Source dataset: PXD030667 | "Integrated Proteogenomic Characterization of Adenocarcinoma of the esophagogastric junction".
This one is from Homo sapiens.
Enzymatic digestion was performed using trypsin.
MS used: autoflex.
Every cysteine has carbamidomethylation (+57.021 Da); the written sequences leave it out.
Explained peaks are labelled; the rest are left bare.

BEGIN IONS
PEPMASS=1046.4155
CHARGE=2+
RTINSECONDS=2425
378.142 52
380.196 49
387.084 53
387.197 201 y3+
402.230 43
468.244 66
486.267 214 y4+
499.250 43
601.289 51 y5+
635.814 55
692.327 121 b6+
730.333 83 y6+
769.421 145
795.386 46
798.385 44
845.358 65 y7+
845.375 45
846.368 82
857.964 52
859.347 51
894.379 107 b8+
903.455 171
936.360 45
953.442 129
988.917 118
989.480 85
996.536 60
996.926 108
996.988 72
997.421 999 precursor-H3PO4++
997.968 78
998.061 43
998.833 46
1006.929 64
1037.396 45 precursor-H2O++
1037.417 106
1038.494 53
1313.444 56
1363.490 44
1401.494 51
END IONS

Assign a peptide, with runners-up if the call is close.
KEDTAFSDWS[Phospho]DEDVPDR
P(correct): 98%